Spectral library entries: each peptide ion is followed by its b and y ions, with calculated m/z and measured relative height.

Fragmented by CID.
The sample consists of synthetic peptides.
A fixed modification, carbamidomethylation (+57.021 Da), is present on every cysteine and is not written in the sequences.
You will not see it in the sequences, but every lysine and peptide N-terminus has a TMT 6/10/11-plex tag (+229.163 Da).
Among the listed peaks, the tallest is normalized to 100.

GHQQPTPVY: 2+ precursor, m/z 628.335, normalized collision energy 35
mz: 281.1496 y: 2 assignment: y2
mz: 340.6875 y: 9 assignment: b4²⁺
mz: 378.2024 y: 39 assignment: y3
mz: 389.2139 y: 2 assignment: b5²⁺
mz: 424.2506 y: 7 assignment: b2
mz: 439.7377 y: 11 assignment: b6²⁺
mz: 479.2500 y: 9 assignment: y4
mz: 488.2641 y: 4 assignment: b7²⁺
mz: 537.7983 y: 100 assignment: b8²⁺
mz: 552.3091 y: 12 assignment: b3
mz: 576.3028 y: 29 assignment: y5
mz: 680.3677 y: 63 assignment: b4
mz: 704.3614 y: 4 assignment: y6
mz: 777.4205 y: 2 assignment: b5
mz: 832.4199 y: 2 assignment: y7
mz: 878.4682 y: 79 assignment: b6

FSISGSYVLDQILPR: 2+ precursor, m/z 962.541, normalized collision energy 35
mz: 272.1717 y: 1 assignment: y2
mz: 377.2386 y: 13 assignment: b1
mz: 385.2558 y: 3 assignment: y3
mz: 464.2707 y: 17 assignment: b2
mz: 477.2926 y: 2 assignment: y8²⁺
mz: 498.3398 y: 2 assignment: y4
mz: 577.3547 y: 15 assignment: b3
mz: 602.3402 y: 1 assignment: y10²⁺
mz: 626.3984 y: 88 assignment: y5
mz: 664.3867 y: 16 assignment: b4
mz: 721.4082 y: 5 assignment: b5
mz: 741.4254 y: 7 assignment: y6
mz: 808.4402 y: 11 assignment: b6
mz: 854.5094 y: 9 assignment: y7
mz: 953.5778 y: 9 assignment: y8
mz: 971.5035 y: 11 assignment: b7
mz: 1070.5720 y: 19 assignment: b8
mz: 1116.6411 y: 9 assignment: y9
mz: 1183.6560 y: 11 assignment: b9
mz: 1203.6732 y: 7 assignment: y10
mz: 1260.6947 y: 21 assignment: y11
mz: 1298.6830 y: 100 assignment: b10
mz: 1347.7267 y: 46 assignment: y12
mz: 1426.7416 y: 8 assignment: b11
mz: 1460.8108 y: 12 assignment: y13
mz: 1539.8257 y: 9 assignment: b12
mz: 1547.8428 y: 30 assignment: y14
mz: 1652.9097 y: 13 assignment: b13
mz: 1749.9624 y: 2 assignment: b14

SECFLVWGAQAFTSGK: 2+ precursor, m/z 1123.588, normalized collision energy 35
mz: 376.2757 y: 3 assignment: y1
mz: 433.2972 y: 7 assignment: y2
mz: 446.2448 y: 7 assignment: b2
mz: 520.3292 y: 11 assignment: y3
mz: 606.2755 y: 12 assignment: b3
mz: 621.3769 y: 15 assignment: y4
mz: 753.3439 y: 32 assignment: b4
mz: 768.4453 y: 19 assignment: y5
mz: 839.4824 y: 25 assignment: y6
mz: 866.4280 y: 73 assignment: b5
mz: 965.4964 y: 100 assignment: b6
mz: 967.5410 y: 18 assignment: y7
mz: 1038.5781 y: 17 assignment: y8
mz: 1095.5996 y: 72 assignment: y9
mz: 1151.5757 y: 24 assignment: b7
mz: 1208.5972 y: 15 assignment: b8
mz: 1279.6343 y: 13 assignment: b9
mz: 1281.6790 y: 90 assignment: y10
mz: 1380.7473 y: 28 assignment: y11
mz: 1407.6929 y: 10 assignment: b10
mz: 1478.7300 y: 8 assignment: b11
mz: 1493.8314 y: 10 assignment: y12
mz: 1625.7983 y: 7 assignment: b12
mz: 1640.8998 y: 4 assignment: y13
mz: 1726.8461 y: 3 assignment: b13
mz: 1800.9304 y: 5 assignment: y14
mz: 1870.8995 y: 1 assignment: b15

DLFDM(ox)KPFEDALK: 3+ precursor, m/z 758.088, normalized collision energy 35
mz: 345.1971 y: 11 assignment: b1
mz: 376.2757 y: 11 assignment: y1
mz: 560.3969 y: 67 assignment: y3
mz: 612.8386 y: 11 assignment: b6²⁺
mz: 675.4238 y: 22 assignment: y4
mz: 720.3766 y: 100 assignment: b4
mz: 776.9441 y: 78 assignment: y9²⁺
mz: 799.4205 y: 11 assignment: b9²⁺
mz: 856.9339 y: 67 assignment: b10²⁺
mz: 964.5338 y: 11 assignment: y12²⁺
mz: 1048.5876 y: 33 assignment: y7